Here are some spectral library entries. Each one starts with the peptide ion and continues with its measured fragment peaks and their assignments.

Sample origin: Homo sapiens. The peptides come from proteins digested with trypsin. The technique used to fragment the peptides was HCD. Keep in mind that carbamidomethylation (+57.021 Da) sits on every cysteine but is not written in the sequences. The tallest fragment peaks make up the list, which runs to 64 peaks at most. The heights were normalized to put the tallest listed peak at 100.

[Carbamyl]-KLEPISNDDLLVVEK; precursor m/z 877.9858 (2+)
mz:101.072 int:12
mz:110.072 int:29
mz:120.081 int:34
mz:129.103 int:78 "y(1)-H2O+"
mz:130.087 int:18 "y(1)-NH3+"
mz:136.076 int:17
mz:147.113 int:38 "y(1)+"
mz:155.082 int:18
mz:175.119 int:24
mz:183.149 int:22 "int. PI-CO"
mz:195.113 int:14
mz:197.165 int:12
mz:200.139 int:13
mz:201.124 int:9 "int. IS"
mz:211.144 int:14 "int. PI"
mz:213.124 int:15
mz:215.139 int:11 "int. LE-CO"
mz:224.176 int:16
mz:228.135 int:23
mz:229.119 int:9 "int. DL"
mz:240.135 int:9
mz:240.171 int:10
mz:242.150 int:10
mz:243.133 int:11 "int. LE"
mz:250.155 int:9
mz:251.152 int:8
mz:258.145 int:29 "y(2)-H2O+"
mz:267.181 int:20 "b(2)-H2O+"
mz:268.164 int:9 "b(2)-NH3+"
mz:276.158 int:29 "y(2)+"
mz:283.141 int:26
mz:285.192 int:16 "b(2)+"
mz:300.156 int:12
mz:301.152 int:20
mz:351.203 int:35
mz:369.214 int:15
mz:371.231 int:26
mz:375.227 int:42 "y(3)+"
mz:396.226 int:22 "b(3)-H2O+"
mz:397.208 int:40 "b(3)-NH3+"
mz:414.236 int:37 "b(3)+"
mz:474.293 int:24 "y(4)+"
mz:587.379 int:10 "y(5)+"
mz:642.268 int:10
mz:671.368 int:33 "y(12)++"
mz:700.462 int:13 "y(6)+"
mz:815.495 int:8 "y(7)+"
mz:834.485 int:65
mz:836.454 int:17
mz:856.479 int:25
mz:860.466 int:40
mz:862.441 int:10
mz:868.448 int:11
mz:869.468 int:46 "precursor-NH3++"
mz:943.377 int:11
mz:967.511 int:15
mz:1034.506 int:15
mz:1042.445 int:11
mz:1044.571 int:10 "y(9)+"
mz:1131.590 int:36 "y(10)+"
mz:1168.585 int:10 "b(10)+"
mz:1194.557 int:8
mz:1341.729 int:100 "y(12)+"
mz:1470.774 int:9 "y(13)+"
Match probability: 0.99

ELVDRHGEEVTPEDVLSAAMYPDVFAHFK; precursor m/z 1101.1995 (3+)
mz:110.071 int:11 "Imm-H"
mz:215.138 int:7 "a(2)+"
mz:227.102 int:9 "int. PE"
mz:285.133 int:6 "int. HF"
mz:294.181 int:11 "y(2)+"
mz:342.129 int:40 "int. PED"
mz:413.200 int:11
mz:431.239 int:24 "y(3)+"
mz:441.197 int:19 "int. PEDV"
mz:443.175 int:9 "int. TPED"
mz:480.751 int:7 "y(8)++"
mz:502.276 int:17 "y(4)+"
mz:524.243 int:6 "b(9)-H2O++"
mz:533.250 int:14 "b(9)++"
mz:554.281 int:9 "int. PEDVL"
mz:582.785 int:12 "b(10)++"
mz:613.329 int:7 "b(5)+"
mz:624.304 int:16 "b(11)-H2O++"
mz:633.308 int:22 "b(11)++"
mz:649.345 int:15 "y(5)+"
mz:667.318 int:12 "int. PDVFAH"
mz:746.354 int:9 "b(13)++"
mz:748.414 int:16 "y(6)+"
mz:750.393 int:8 "b(6)+"
mz:794.865 int:20 "b(14)-H2O++"
mz:803.870 int:100 "b(14)++"
mz:814.388 int:7
mz:839.406 int:8
mz:844.398 int:14 "b(15)-H2O++"
mz:853.404 int:67 "b(15)++"
mz:895.951 int:6
mz:900.941 int:9 "b(16)-H2O++"
mz:909.946 int:42 "b(16)++"
mz:935.451 int:7
mz:936.453 int:10 "b(8)+"
mz:944.456 int:33 "b(17)-H2O++"
mz:953.461 int:21 "b(17)++"
mz:960.492 int:95 "y(8)+"
mz:971.467 int:8
mz:979.974 int:34 "b(18)-H2O++"
mz:980.476 int:46 "b(18)-NH3++"
mz:988.980 int:19 "b(18)++"
mz:1015.489 int:8 "b(19)-H2O++"
mz:1015.991 int:11 "b(19)-NH3++"
mz:1019.495 int:7
mz:1024.501 int:53 "b(19)++"
mz:1065.495 int:11 "b(9)+"
mz:1090.021 int:12 "b(20)++"
mz:1090.523 int:20 "b(20)++ 13C"
mz:1123.556 int:52 "y(9)+"
mz:1164.566 int:21 "b(10)+"
mz:1171.554 int:9 "b(21)++"
mz:1221.586 int:7
mz:1237.609 int:6 "a(11)+"
mz:1247.598 int:22 "b(11)-H2O+"
mz:1249.591 int:7
mz:1254.597 int:40 "y(10)+"
mz:1265.611 int:43 "b(11)+"
mz:1325.633 int:37 "y(11)+"
mz:1396.661 int:20 "y(12)+"
mz:1483.699 int:35 "y(13)+"
mz:1596.792 int:11 "y(14)+"
mz:1597.784 int:13 "y(14)+ 13C"
mz:1607.734 int:7
Match probability: 0.99

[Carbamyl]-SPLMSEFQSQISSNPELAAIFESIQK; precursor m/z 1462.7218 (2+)
mz:120.081 int:18 "Imm-F"
mz:129.102 int:13 "y(1)-H2O+"
mz:147.113 int:10 "y(1)+"
mz:183.149 int:11 "int. PL-CO"
mz:203.049 int:10
mz:210.087 int:11 "b(2)-H2O+"
mz:211.144 int:21 "int. PL"
mz:228.098 int:9 "b(2)+"
mz:242.149 int:8 "int. QI"
mz:257.161 int:14 "y(2)-H2O+"
mz:258.145 int:24 "y(2)-NH3+"
mz:275.171 int:25 "y(2)+"
mz:276.134 int:10 "int. FQ"
mz:313.189 int:11 "a(3)+"
mz:341.182 int:52 "b(3)+"
mz:359.101 int:15
mz:388.256 int:12 "y(3)+"
mz:429.213 int:14
mz:472.232 int:25
mz:475.287 int:51 "y(4)+"
mz:530.264 int:10
mz:540.248 int:26
mz:558.258 int:39 "int. PLMSE"
mz:604.328 int:34 "y(5)+"
mz:633.334 int:11
mz:670.287 int:22 "b(6)-H2O+"
mz:688.296 int:10 "b(6)+"
mz:705.326 int:26 "int. PLMSEF"
mz:722.355 int:11
mz:751.398 int:100 "y(6)+"
mz:818.329 int:16
mz:833.385 int:68
mz:835.377 int:17
mz:846.500 int:8
mz:864.484 int:42 "y(7)+"
mz:902.405 int:12
mz:920.418 int:24
mz:935.520 int:44 "y(8)+"
mz:973.506 int:30
mz:1006.559 int:40 "y(9)+"
mz:1015.603 int:13
mz:1030.466 int:20
mz:1048.477 int:37
mz:1050.469 int:16
mz:1119.649 int:16 "y(10)+"
mz:1128.689 int:9
mz:1161.552 int:29
mz:1199.695 int:11
mz:1215.688 int:11
mz:1241.661 int:12
mz:1248.596 int:19
mz:1258.678 int:36
mz:1292.598 int:10
mz:1345.735 int:81 "y(12)+"
mz:1361.685 int:9
mz:1386.668 int:10
mz:1389.688 int:9
mz:1403.688 int:25
mz:1459.783 int:17 "y(13)+"
mz:1522.781 int:16
mz:1546.804 int:16 "y(14)+"
mz:1633.845 int:43 "y(15)+"
mz:1746.933 int:13 "y(16)+"
mz:1963.020 int:10
Match probability: 0.99